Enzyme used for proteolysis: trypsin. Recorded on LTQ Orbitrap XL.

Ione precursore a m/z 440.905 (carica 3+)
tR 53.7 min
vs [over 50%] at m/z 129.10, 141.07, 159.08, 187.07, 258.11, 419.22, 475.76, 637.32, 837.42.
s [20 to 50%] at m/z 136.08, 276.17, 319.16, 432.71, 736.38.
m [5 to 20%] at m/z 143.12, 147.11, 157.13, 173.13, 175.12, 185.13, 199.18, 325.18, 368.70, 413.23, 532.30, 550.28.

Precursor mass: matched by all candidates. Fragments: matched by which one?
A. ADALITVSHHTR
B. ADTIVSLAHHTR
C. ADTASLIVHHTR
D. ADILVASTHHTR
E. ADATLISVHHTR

ADALITVSHHTR, choice A. Matched b and y ions: 14 for A, 5 for B, 6 for C, 5 for D and 10 for E.

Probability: 99%
Peak identities: AL-CO internal at 157.13 | a2 at 159.08 | y1 at 175.12 | AL internal at 185.13 | b2 at 187.07 | b3 at 258.11 | y2 at 276.17 | y5 2+ at 319.16 | y6 2+ at 368.70 | y3 at 413.23 | y7 2+ at 419.22 | y8 2+ at 475.76 | y9 2+ at 532.30 | y4 at 550.28 | y5 at 637.32 | y6 at 736.38 | y7 at 837.42